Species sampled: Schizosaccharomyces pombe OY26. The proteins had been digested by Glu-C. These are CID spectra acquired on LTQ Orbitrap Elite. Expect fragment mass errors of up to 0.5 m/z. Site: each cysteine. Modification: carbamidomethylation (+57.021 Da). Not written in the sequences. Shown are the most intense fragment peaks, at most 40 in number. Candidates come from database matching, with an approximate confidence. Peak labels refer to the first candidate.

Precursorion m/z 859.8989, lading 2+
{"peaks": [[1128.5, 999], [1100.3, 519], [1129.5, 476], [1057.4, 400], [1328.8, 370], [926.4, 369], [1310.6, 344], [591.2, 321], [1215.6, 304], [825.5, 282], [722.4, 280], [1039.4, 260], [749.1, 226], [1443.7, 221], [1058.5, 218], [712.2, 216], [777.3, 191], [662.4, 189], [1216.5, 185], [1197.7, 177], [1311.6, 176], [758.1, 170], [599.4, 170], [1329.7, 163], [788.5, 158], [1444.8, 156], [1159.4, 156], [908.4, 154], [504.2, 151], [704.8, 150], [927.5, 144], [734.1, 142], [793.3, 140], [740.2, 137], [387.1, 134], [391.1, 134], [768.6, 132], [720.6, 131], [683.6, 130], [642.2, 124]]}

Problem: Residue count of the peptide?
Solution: 17 residues in total.

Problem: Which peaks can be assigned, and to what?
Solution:
| m/z | ion |
|---|---|
| 391.1 | y4 |
| 504.2 | y5 +I |
| 591.2 | y6 +S |
| 662.4 | y7 +A |
| 793.3 | y8 +M |
| 712.2 | b7 |
| 825.5 | b8 +L |
| 926.4 | b9 +T |
| 1057.4 | b10 +M |
| 1128.5 | b11 +A |
| 1215.6 | b12 +S |
| 1328.8 | b13 +I |
| 1443.7 | b14 +D |
| 722.4 | b14 2+ |
| 758.1 | b15 2+ +A |
| 908.4 | b9-H2O |
| 1039.4 | b10-H2O |
| 1310.6 | b13-H2O |
| 927.5 | b9 M+1 |
| 1058.5 | b10 M+1 |
| 1129.5 | b11 M+1 |
| 1216.5 | b12 M+1 |
| 1311.6 | b13-H2O M+1 |
| 1329.7 | b13 M+1 |
| 1444.8 | b14 M+1 |

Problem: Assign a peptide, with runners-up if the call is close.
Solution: STDASIHLTMASIDAGE
Certainty: 99%

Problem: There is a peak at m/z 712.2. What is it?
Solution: m/z 712.2, ion b7, the first 7 residues (STDASIH), charge 1+.

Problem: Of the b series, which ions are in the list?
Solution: b7, b8, b9, b10, b11, b12, b13, b14 and b15.

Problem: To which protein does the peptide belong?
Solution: FK506-binding protein 39 kDa (fkbp39, O74191), residues 23 to 39.

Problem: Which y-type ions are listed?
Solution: y4, y5, y6, y7 and y8.